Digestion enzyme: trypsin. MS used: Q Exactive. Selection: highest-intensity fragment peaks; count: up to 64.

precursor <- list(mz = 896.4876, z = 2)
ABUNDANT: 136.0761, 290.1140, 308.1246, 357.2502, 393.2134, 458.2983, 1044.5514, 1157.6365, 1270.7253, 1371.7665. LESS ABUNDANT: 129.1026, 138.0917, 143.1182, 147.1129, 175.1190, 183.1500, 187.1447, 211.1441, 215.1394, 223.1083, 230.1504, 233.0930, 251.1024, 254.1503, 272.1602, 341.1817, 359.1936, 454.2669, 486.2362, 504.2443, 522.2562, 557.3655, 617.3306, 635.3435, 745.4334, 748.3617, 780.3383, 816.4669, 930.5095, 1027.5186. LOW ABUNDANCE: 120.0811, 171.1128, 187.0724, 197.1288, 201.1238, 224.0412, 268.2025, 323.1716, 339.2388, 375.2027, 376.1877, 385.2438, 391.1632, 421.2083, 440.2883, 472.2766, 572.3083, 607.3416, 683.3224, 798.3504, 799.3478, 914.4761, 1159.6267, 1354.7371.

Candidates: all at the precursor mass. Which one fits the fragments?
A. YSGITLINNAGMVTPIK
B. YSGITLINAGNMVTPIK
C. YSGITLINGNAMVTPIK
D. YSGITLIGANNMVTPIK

Select A (YSGITLINNAGMVTPIK). Matched b and y ions stand at 16 for A, 14 for B, 14 for C and 13 for D.

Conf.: 99%
Interpreted peaks:
1044.5514,y10
290.1140,b3-H2O
357.2502,y3
1371.7665,y13
1157.6365,y11
136.0761,Imm-Y
458.2983,y4
393.2134,a4
308.1246,b3
1270.7253,y12
930.5095,y9
143.1182,internal GI-CO
745.4334,y7
215.1394,internal IT
147.1129,y1
504.2443,b5-H2O
251.1024,b2
816.4669,y8
635.3435,b6
617.3306,b6-H2O
233.0930,b2-H2O
272.1602,internal GIT
223.1083,a2
557.3655,y5
187.1447,internal IT-CO
183.1500,internal PI-CO
254.1503,internal GIT-H2O
359.1936,internal SGIT
522.2562,b5
211.1441,internal PI
1027.5186,y10-NH3
129.1026,y1-H2O
421.2083,b4
171.1128,internal GI
607.3416,a6
385.2438,internal GITL
197.1288,internal IT-H2O
201.1238,internal VT
1354.7371,y13-NH3
339.2388,y3-H2O
440.2883,y4-H2O